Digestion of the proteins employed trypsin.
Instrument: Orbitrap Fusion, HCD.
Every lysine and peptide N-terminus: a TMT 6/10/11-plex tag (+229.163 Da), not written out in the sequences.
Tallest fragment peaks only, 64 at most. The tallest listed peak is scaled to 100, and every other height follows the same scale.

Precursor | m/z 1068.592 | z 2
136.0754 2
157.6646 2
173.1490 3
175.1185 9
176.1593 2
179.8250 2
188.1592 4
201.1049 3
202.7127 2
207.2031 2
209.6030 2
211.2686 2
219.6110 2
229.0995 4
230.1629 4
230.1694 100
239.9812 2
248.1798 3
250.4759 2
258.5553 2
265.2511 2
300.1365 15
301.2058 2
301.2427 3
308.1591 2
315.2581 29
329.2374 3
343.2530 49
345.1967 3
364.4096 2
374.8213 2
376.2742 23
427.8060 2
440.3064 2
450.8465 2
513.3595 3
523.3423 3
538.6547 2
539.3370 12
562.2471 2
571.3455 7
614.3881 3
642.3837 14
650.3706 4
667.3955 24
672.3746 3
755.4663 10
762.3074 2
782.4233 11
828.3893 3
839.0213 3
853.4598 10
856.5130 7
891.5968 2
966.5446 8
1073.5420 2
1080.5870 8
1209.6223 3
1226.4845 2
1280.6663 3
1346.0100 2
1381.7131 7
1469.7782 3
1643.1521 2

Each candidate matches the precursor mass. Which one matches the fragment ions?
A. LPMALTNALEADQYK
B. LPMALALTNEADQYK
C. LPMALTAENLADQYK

Option: C; peptide: LPMALTAENLADQYK. Series b and y, matched ions: 14 for A, 12 for B and 17 for C.

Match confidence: 0.99
Labelled peaks: 136.0754 -> immonium Y; 201.1049 -> int PM-CO; 229.0995 -> int PM; 230.1694 -> intact tag; 300.1365 -> int PMA; 315.2581 -> a1; 343.2530 -> b1; 376.2742 -> y1; 440.3064 -> b2; 539.3370 -> y2; 571.3455 -> b3; 614.3881 -> a4; 642.3837 -> b4; 650.3706 -> y3-NH3; 667.3955 -> y3; 755.4663 -> b5; 782.4233 -> y4; 853.4598 -> y5; 856.5130 -> b6; 966.5446 -> y6; 1080.5870 -> y7; 1209.6223 -> y8; 1280.6663 -> y9; 1381.7131 -> y10; 1469.7782 -> b12